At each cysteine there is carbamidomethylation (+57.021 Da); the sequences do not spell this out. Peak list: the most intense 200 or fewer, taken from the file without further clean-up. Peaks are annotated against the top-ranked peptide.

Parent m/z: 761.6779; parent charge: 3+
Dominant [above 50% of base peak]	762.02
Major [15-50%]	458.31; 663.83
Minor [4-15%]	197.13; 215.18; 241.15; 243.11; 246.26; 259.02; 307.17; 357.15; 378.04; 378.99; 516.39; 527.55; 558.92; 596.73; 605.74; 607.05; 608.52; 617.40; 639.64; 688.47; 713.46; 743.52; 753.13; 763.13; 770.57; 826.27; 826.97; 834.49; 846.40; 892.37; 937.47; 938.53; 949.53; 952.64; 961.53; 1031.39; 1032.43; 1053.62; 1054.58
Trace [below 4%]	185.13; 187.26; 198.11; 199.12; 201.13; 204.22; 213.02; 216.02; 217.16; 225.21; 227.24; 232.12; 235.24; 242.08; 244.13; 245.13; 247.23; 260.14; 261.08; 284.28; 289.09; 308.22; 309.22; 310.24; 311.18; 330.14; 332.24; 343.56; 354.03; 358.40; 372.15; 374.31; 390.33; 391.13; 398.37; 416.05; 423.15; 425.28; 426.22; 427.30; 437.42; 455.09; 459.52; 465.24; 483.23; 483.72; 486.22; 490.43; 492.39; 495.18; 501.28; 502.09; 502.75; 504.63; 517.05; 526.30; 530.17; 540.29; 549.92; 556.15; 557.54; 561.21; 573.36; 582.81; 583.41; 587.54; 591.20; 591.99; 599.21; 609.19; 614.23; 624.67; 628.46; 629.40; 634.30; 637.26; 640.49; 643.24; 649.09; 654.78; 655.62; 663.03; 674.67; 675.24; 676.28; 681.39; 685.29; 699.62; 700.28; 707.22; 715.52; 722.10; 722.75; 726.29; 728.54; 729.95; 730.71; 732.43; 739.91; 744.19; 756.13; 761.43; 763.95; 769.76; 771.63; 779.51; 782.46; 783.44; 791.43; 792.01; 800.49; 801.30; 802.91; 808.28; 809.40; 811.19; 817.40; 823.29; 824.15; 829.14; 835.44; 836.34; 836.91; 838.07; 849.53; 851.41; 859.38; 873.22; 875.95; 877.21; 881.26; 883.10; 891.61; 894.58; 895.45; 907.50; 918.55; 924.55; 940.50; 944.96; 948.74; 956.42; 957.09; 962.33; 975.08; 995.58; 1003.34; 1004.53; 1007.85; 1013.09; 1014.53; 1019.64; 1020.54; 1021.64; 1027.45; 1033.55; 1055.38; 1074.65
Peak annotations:
* 458.31 = y4
* 1053.62 = y9
* 215.18 = a2
* 246.26 = y2
* 1054.58 = y9 iso1
* 527.55 = y9++
* 892.37 = y15++
* 826.27 = y14++
* 607.05 = b10-H2O++
* 243.11 = b2
* 688.47 = y6
* 956.42 = y8
* 501.28 = b4
* 372.15 = b3
* 591.99 = y10++
* 1019.64 = b17++
* 573.36 = y5
Proposed peptides:
- ELEEMIENLEPHMDDPDVK (very strong)
Mods: none
Precursor mass error: +1.6 ppm
Share of listed intensity explained: 13%
Protein's organism: Mus musculus
Neutral mass: 2282.012 Da
Order not shown by the fragments: E1-L2, I6-L9, H12-M13, P16-D17, V18-K19

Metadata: Sampled organism(s): Mus musculus. Recorded for this sample: material: oncogene-expressing (E1A, HRas G12V) mouse embryonic fibroblasts; genotype: Rnf144b knockdown (shRNA); medium: DMEM with 10% FBS. Enzymatic digestion was performed using trypsin. Run on Orbitrap Eclipse, fragmented with HCD. The fragment scans are low resolution (about ±0.5 m/z).